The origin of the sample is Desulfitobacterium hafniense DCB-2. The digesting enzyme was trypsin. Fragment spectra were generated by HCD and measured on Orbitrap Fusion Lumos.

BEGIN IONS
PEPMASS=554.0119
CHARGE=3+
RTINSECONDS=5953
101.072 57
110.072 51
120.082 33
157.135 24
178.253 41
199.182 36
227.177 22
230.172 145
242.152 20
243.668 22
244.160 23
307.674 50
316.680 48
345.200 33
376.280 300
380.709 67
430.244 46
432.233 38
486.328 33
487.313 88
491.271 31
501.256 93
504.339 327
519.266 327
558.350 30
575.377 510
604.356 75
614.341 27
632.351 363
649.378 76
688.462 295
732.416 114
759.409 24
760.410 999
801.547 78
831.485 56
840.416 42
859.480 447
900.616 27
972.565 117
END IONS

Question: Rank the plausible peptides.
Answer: (tmt)-DSSLQVLLAQK(tmt) (prob. 0.99)

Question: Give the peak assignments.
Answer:
mz,ion
101.07,Imm-Q
199.18,internal LL-CO
227.18,internal LL
230.17,intact tag
242.15,internal LQ
244.16,y2-NH3++
345.20,b1
376.28,y1
432.23,b2
486.33,y2-H2O
487.31,y2-NH3
491.27,a3
501.26,b3-H2O
504.34,y2
519.27,b3
558.35,y3-NH3
575.38,y3
604.36,a4
614.34,b4-H2O
632.35,b4
688.46,y4
732.42,a5
760.41,b5
801.55,y5
831.49,a6
859.48,b6
900.62,y6
972.57,b7